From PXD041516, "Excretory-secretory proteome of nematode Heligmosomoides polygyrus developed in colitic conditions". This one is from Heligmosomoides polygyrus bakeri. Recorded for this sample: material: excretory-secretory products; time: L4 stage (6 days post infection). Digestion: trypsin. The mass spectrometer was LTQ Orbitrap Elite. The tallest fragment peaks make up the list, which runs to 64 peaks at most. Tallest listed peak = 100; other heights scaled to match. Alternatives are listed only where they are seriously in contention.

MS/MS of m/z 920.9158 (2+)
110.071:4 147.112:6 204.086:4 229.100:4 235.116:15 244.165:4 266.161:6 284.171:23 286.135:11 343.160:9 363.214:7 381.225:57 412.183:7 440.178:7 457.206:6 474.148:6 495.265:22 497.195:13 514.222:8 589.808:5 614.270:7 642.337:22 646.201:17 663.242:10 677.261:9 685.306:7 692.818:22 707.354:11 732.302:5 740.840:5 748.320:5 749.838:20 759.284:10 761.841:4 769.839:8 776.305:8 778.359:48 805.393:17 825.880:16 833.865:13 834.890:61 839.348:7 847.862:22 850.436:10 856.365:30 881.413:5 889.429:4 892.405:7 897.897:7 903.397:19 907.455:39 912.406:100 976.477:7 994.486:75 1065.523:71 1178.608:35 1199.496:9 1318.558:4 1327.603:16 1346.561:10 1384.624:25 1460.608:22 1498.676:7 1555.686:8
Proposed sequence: GDLGNGC(+45.99)LASGAHFNPHK (prob. 0.99)
Molecular formula: C77H117N25O24S2
Mass error: +1.4 ppm
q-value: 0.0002
Organism: Heligmosomoides polygyrus
Measured neutral mass: 1839.817 Da
Fragment ions: 147.112 [y1]; 284.171 [y2]; 381.225 [y3]; 495.265 [y4]; 642.337 [y5]; 850.436 [y7]; 907.455 [y8]; 994.486 [y9]; 1065.523 [y10]; 1178.608 [y11]; 589.808 [y11++]; 1327.603 [y12]; 1384.624 [y13]; 692.818 [y13++]; 1498.676 [y14]; 749.838 [y14++]; 1555.686 [y15]; 834.890 [y16++]; 892.405 [y17++]; 343.160 [b4]; 457.206 [b5]; 514.222 [b6]; 776.305 [b8]; 1199.496 [b13]; 1346.561 [b14]; 1460.608 [b15]; 847.862 [b17++]; 266.161 [y2-H2O]; 363.214 [y3-H2O]; 976.477 [y9-H2O]; 740.840 [y14-H2O++]; 769.839 [y15-NH3++]; 825.880 [y16-H2O++]; 440.178 [b5-NH3]; 497.195 [b6-NH3]; 646.201 [b7-NH3]; 759.284 [b8-NH3]; 839.348 [b17-NH3++]; 912.406 [prec-NH3++]; 110.071 [H immonium]